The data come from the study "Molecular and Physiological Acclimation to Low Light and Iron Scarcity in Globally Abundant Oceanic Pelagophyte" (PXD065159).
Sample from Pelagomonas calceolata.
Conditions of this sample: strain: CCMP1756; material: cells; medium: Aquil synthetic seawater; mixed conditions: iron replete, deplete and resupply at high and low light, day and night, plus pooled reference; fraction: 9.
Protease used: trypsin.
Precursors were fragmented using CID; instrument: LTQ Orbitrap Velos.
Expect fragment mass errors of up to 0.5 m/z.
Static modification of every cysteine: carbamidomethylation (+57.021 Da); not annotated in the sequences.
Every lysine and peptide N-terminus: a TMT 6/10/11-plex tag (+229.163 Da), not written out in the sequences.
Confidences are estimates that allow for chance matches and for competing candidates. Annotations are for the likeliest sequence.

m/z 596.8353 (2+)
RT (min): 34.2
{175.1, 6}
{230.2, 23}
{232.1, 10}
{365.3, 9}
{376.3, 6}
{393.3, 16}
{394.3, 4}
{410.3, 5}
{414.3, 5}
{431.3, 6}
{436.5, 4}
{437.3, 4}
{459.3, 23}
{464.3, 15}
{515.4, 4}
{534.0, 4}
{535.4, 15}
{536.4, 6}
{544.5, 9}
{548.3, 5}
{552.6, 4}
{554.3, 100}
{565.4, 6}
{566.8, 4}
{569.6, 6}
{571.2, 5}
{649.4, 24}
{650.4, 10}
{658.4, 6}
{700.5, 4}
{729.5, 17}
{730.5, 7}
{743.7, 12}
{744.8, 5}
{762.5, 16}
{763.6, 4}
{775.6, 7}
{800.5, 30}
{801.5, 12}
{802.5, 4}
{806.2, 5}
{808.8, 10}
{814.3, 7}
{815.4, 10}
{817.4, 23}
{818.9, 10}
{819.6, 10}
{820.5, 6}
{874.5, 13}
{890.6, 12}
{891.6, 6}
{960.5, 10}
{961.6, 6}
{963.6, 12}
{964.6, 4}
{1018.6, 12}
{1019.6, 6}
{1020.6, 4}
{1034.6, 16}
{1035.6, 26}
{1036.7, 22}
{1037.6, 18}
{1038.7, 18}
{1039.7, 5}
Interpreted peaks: 175.1: y1, 365.3: a1, 393.3: b1, 394.3: b1 M+1, 414.3: y4-NH3, 431.3: y4, 436.5: a2, 464.3: b2, 535.4: b3, 536.4: b3 M+1, 544.5: y5, 649.4: b4, 650.4: b4 M+1, 658.4: y6, 729.5: y7, 730.5: y7 M+1, 762.5: b5, 763.6: b5 M+1, 800.5: y8, 819.6: b6, 820.5: b6 M+1, 890.6: b7, 891.6: b7 M+1, 1018.6: b8, 1019.6: b8 M+1
Possible peptides:
- YAANLGAQR - 0.99
PTMs: only the fixed ones
Formula: C49[13C]4H86N15[15N]O15
Observed mass: 1191.656 Da
Order not fixed by the main ion series: none